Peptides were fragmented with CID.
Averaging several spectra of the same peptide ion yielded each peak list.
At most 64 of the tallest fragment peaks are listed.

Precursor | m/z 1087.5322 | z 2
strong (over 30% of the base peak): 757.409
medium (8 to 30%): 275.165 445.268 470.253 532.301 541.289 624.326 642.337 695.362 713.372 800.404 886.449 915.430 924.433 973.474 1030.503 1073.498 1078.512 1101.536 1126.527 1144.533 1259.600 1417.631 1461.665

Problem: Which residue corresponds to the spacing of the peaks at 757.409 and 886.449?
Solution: The spacing of 129.040 matches glutamate (E), whose residue mass is 129.043.

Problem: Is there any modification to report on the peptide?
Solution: Nope.

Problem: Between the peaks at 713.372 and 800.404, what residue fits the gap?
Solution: Subtraction gives 87.032, which matches the residue mass of serine (S) (87.032).

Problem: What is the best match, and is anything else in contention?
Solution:
- EVVAAATASDGTAGSEPGASGIAGK, secure, 99%

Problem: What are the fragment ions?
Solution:
275.165: y3
445.268: y5
470.253: b5
532.301: y6
541.289: b6
624.326: b7-H2O
642.337: b7
695.362: b8-H2O
713.372: b8
757.409: y9
800.404: b9
886.449: y10
915.430: b10
973.474: y11
1030.503: y12
1073.498: b12
1078.512: precursor-H2O^2+
1101.536: y13
1126.527: b13-H2O
1144.533: b13
1259.600: y15
1417.631: b16
1461.665: y17